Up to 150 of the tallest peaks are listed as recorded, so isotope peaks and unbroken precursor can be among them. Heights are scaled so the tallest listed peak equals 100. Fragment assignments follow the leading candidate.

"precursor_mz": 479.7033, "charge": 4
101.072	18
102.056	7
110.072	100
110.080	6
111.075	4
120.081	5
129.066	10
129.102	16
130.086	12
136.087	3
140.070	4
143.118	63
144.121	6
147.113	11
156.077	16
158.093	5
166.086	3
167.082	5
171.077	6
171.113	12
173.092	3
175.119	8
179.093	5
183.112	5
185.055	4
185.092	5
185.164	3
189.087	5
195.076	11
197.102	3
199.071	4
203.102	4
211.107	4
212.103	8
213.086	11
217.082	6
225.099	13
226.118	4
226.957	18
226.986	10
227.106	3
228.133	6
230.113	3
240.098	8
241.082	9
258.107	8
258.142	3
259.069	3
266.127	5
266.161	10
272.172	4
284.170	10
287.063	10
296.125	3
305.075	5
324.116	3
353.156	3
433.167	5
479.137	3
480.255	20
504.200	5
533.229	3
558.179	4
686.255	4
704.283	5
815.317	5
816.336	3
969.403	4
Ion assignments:
ion	m/z
Q immonium	101.072
E immonium	102.056
H immonium	110.072
H immonium isotope	111.075
y1-H2O	129.102
y1-NH3	130.086
a2	143.118
a2 isotope	144.121
y1	147.113
int(TS-H2O)	171.077
b2	171.113
int(TS)	189.087
int(SH-CO)	197.102
int(TD-H2O)	199.071
int(TD)	217.082
int(SH)	225.099
int(VQ)	228.133
int(QE-CO)	230.113
int(QE-H2O)	240.098
int(QE)	258.107
int(C[+45.9877]H-CO)	259.069
y2-H2O	266.161
y2	284.170
int(C[+45.9877]H)	287.063
int(SHQ)	353.156
y3	433.167
y4	504.200
y6	704.283
y7-NH3	815.317
y8	969.403
Proposed sequence: AVQETDDTSHQEAAC[+45.9877]HK - 90%
Modifications: methylthio (MMTS) blocking on C15
From protein: Alpha-1-antiproteinase (SERPINA1, P34955)
Cleavage: one end was not made by the enzyme
Order taken from the database: A1-V2, Q3-S9, H10-Q11, E12-A13

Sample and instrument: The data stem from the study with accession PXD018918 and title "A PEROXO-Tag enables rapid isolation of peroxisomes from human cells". The sample originates from Homo sapiens. The sample: strain: HEK293T; material: whole-cell lysate; extract: none (whole-cell digest); pool: Control-PEROXO and HA-PEROXO cells combined, high pH fractionated. Cleavage enzyme: trypsin. The experiment used Q Exactive HF-X as its mass spectrometer.